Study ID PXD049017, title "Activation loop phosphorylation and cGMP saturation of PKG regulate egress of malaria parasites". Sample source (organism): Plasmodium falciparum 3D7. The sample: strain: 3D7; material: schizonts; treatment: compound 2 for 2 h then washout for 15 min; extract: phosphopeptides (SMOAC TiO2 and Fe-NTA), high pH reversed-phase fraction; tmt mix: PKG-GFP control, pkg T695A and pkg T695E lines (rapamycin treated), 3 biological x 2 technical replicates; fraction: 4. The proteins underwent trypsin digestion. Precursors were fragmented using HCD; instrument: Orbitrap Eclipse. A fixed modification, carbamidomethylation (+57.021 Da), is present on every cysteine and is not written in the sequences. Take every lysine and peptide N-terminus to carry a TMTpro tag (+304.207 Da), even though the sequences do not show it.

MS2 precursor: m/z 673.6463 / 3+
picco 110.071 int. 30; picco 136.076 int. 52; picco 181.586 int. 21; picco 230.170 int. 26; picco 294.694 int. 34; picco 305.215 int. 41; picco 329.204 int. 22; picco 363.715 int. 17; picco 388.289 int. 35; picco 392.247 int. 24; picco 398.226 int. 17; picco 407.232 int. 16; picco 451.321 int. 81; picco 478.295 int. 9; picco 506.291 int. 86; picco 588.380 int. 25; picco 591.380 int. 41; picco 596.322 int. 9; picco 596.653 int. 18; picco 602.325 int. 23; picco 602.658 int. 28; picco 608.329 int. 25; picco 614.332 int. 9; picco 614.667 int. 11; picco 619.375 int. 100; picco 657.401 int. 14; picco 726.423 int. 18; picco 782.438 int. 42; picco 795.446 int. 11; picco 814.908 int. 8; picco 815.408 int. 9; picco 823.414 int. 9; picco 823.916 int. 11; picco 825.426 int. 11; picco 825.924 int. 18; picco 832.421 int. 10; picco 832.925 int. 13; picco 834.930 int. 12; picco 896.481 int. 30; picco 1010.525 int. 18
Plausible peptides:
* SNIYNNSS[Phospho]S[Phospho]HK, 0.75
* SNIYNNS[Phospho]SS[Phospho]HK, 0.20
Protein: Uncharacterized protein (PF3D7_0822900, Q8IB63)
Identified fragments for the leading candidate: immonium H = 110.07, immonium Y = 136.08, y2^2 = 294.69, cleaved tag = 305.22, y3-H3PO4^2 = 329.20, b1 = 392.25, y1 = 451.32, a2 = 478.30, b2 = 506.29, y2 = 588.38, a3 = 591.38, b3 = 619.38, y3-H3PO4 = 657.40, b4 = 782.44, b5 = 896.48, b6 = 1010.53